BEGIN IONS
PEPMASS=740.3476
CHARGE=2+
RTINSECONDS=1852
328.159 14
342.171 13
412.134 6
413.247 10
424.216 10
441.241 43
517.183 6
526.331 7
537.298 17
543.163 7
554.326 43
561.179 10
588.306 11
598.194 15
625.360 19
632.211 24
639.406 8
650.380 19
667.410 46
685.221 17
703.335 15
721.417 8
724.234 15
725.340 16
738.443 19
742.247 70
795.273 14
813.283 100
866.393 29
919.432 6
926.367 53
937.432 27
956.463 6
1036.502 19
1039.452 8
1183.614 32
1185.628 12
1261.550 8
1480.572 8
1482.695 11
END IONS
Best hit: INNVIIAGSGEDDY 95%
Elemental formula: C63H98N16O25; Precursor error: -5.6 ppm; Share of listed intensity explained: 66%; Backbone bonds with an ion: 8 of 13; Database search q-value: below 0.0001; Protein: T-complex protein 1 subunit epsilon (PDIGIT_LOCUS5019, A0A9W4XNY2); Taxon: Periconia digitata; Precursor neutral mass: 1478.681 Da; Residues the ladder does not order: I1-N3, G10-E11, D12-Y14
Ions assigned: 412.134 [y3] | 598.194 [y5] | 685.221 [y6] | 742.247 [y7] | 813.283 [y8] | 926.367 [y9] | 1039.452 [y10] | 342.171 [b3] | 441.241 [b4] | 554.326 [b5] | 667.410 [b6] | 738.443 [b7] | 724.234 [y7-H2O] | 795.273 [y8-H2O] | 424.216 [b4-NH3] | 537.298 [b5-NH3] | 650.380 [b6-NH3] | 721.417 [b7-NH3] | 413.247 [a4] | 526.331 [a5] | 328.159 [int. NNV]

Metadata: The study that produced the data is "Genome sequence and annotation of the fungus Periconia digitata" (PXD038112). Species: Periconia digitata. Conditions of this sample: strain: Y3 (CNCM I-4278); material: mycelium. The proteins underwent trypsin digestion. The instrument used was timsTOF Pro.